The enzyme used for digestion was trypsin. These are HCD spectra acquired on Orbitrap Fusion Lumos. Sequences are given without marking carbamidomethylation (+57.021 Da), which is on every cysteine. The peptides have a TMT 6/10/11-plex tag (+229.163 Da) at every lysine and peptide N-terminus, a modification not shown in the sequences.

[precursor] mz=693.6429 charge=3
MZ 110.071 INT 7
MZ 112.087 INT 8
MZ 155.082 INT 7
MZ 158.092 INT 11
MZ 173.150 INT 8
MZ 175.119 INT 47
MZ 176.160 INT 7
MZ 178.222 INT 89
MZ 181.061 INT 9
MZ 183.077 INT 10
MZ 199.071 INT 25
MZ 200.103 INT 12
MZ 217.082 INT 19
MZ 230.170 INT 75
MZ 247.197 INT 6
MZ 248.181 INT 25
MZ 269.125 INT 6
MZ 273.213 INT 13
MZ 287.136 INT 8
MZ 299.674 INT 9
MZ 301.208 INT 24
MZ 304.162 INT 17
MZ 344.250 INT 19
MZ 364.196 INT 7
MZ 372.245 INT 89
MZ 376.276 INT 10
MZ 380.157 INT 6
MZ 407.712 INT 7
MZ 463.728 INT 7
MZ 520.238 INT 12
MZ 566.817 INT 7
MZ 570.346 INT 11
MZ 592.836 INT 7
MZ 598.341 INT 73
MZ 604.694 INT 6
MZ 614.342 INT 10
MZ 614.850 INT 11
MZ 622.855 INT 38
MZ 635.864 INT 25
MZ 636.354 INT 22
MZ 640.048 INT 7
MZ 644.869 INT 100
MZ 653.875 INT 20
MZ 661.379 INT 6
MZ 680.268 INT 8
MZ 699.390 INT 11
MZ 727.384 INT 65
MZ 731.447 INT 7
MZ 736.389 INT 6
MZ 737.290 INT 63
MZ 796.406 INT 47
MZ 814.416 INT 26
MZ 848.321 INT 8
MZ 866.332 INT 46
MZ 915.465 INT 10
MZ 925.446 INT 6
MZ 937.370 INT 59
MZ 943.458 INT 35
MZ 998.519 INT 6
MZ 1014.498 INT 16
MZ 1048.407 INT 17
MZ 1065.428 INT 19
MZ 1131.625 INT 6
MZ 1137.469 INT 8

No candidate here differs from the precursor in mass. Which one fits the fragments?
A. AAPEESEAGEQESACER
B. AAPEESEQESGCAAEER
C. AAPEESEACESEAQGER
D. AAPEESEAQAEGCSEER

Option D.

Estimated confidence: 0.99
Peak assignments: 112.087: R-17 immonium; 158.092: y1-17; 175.119: y1; 199.071: ES-18 internal; 200.103: AQ internal; 217.082: ES internal; 230.170: intact tag; 273.213: a1; 287.136: y2-17; 301.208: b1; 304.162: y2; 344.250: a2; 372.245: b2; 520.238: y4; 570.346: a4; 598.341: b4; 680.268: y5; 699.390: a5; 727.384: b5; 737.290: y6; 796.406: b6-18; 814.416: b6; 848.321: y7-18; 866.332: y7; 915.465: a7; 925.446: b7-18; 937.370: y8; 943.458: b7; 1014.498: b8; 1048.407: y9-17; 1065.428: y9